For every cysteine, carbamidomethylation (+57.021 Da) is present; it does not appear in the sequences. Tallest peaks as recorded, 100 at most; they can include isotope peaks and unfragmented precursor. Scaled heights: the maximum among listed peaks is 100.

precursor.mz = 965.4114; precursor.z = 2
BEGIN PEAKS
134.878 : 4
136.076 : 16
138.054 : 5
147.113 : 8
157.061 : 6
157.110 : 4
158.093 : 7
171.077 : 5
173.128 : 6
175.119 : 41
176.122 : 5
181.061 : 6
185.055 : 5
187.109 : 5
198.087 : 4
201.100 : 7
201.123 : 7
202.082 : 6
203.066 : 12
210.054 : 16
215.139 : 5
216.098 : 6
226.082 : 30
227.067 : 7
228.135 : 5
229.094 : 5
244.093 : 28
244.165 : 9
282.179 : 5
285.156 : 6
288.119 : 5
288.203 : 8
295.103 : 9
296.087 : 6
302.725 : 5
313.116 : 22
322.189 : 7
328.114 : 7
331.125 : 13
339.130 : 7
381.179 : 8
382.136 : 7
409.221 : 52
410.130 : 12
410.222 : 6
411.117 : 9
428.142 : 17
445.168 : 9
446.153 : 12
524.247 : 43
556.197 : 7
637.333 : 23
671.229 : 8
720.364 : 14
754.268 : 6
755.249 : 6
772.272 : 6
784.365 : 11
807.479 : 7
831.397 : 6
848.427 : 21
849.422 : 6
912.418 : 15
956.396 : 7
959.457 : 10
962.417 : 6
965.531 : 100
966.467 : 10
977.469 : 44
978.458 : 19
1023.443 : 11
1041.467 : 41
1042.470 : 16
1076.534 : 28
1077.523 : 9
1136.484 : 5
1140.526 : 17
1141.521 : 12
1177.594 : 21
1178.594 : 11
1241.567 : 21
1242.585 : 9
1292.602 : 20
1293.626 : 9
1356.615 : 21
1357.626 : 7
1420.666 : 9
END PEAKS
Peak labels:
175.119,y1 +R
322.189,y2 +F
409.221,y3 +S
524.247,y4 +D
637.333,y5 +I
784.365,y6 +M[Oxidation]
912.418,y7 +Q
1041.467,y8 +E
1140.526,y9 +V
1356.615,y11 +DT
244.093,b2 +EN
331.125,b3 +S
446.153,b4 +D
157.110,y1-H2O
158.093,y1-NH3
720.364,y6-CH4SO
848.427,y7-CH4SO
977.469,y8-CH4SO
1076.534,y9-CH4SO
1177.594,y10-CH4SO
1420.666,y12-CH4SO
226.082,b2-H2O
227.067,b2-NH3
313.116,b3-H2O
428.142,b4-H2O
556.197,b5-H2O
671.229,b6-H2O
772.272,b7-H2O
216.098,a2
956.396,precursor-H2O(2+)
173.128,TV-CO internal
185.055,SD-H2O internal
201.123,TV internal
202.082,NS internal
203.066,SD internal
445.168,NSDQ internal
176.122,y1 isotope
410.222,y3 isotope
1042.470,y8 isotope
1141.521,y9 isotope
1178.594,y10-CH4SO isotope
1357.626,y11 isotope
Interpretation: ENSDQDTVEQM[Oxidation]IDSFR
Certainty: very strong, 99%
Calculated mass: 1928.8058 Da
Cleavages seen: 13 of 15
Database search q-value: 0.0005
Protein match: Alpha-actinin, sarcomeric (atn-1, Q23158)
Taxon: Caenorhabditis elegans
Precursor neutral mass: 1928.808 Da

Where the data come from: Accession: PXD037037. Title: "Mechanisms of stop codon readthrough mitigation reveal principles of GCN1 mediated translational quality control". Species in the dataset: Caenorhabditis elegans and Homo sapiens. The digestion used trypsin. Measured on Q Exactive HF (HCD).